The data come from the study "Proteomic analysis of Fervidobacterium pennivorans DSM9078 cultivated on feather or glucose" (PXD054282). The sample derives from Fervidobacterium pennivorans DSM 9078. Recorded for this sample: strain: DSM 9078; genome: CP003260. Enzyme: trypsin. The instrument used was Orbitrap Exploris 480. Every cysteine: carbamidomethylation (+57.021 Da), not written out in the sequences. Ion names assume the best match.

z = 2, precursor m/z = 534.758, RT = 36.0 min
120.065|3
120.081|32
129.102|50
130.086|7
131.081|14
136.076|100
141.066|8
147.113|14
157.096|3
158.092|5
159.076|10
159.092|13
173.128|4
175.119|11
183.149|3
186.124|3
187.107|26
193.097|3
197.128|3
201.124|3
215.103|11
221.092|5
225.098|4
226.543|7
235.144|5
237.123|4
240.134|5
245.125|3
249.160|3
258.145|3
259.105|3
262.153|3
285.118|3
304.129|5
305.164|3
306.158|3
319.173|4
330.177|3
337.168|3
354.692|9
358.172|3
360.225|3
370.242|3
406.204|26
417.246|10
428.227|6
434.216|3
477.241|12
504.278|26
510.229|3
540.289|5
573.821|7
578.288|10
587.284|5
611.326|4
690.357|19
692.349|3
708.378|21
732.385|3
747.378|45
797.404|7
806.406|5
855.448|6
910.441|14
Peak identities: y1 +K (147.113); y4 +GGV (360.225); y5 +G (417.246); y6 +S (504.278); y7 +W (690.357); y8 +G (747.378); y9 +Y (910.441); b2 +GT (159.076); y1-H2O (129.102); y1-NH3 (130.086); y7-NH3++ (337.168); b2-H2O (141.066); b3-H2O (304.129); a2 (131.081); internal-GV (157.096); internal-YG-CO (193.097); internal-YG (221.092); internal-SGGG (259.105); Imm-Y (136.076); Imm-W (159.092)
Plausible peptides: {"GTYGWSGGGVK": "very strong, 99%"}
Share of listed intensity explained: 55% | Cleavages seen: 7 of 10 | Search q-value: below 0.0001 | Organism: Fervidobacterium pennivorans | Specificity: one end was not made by the enzyme